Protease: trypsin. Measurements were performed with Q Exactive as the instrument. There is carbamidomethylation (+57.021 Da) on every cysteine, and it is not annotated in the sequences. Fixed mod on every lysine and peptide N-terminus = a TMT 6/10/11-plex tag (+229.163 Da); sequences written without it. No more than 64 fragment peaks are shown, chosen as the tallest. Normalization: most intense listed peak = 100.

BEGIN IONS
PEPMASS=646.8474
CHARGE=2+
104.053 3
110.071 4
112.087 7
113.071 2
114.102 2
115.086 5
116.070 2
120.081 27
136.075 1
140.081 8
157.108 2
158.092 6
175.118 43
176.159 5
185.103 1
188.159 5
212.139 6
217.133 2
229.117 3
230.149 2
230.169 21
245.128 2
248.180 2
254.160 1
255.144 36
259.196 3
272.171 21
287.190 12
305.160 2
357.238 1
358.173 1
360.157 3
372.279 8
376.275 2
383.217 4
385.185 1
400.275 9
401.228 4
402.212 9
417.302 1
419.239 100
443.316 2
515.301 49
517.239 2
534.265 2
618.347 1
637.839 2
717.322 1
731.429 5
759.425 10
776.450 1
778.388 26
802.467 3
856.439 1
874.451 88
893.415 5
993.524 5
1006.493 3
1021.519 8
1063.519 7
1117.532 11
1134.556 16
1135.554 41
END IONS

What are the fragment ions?
104.053 is immonium M, 112.087 is immonium R-17, 120.081 is immonium F, 157.108 is y1-18, 158.092 is y1-17, 175.118 is y1, 217.133 is FP-28 internal, 229.117 is ID internal, 230.169 is whole tag, 245.128 is FP internal, 254.160 is y2-18, 255.144 is y2-17, 259.196 is a1, 272.171 is y2, 287.190 is b1, 360.157 is IDM internal, 372.279 is a2, 400.275 is b2, 401.228 is y3-18, 402.212 is y3-17, 419.239 is y3, 515.301 is b3, 517.239 is y4-17, 534.265 is y4, 637.839 is precursor-18^2+, 731.429 is a5, 759.425 is b5, 778.388 is y6, 856.439 is b6-18, 874.451 is b6, 893.415 is y7, 993.524 is a7, 1006.493 is y8, 1021.519 is b7

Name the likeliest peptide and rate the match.
GIDMIDFPR
How sure: 99%

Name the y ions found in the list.
y1, y2, y3, y4, y6, y7 and y8.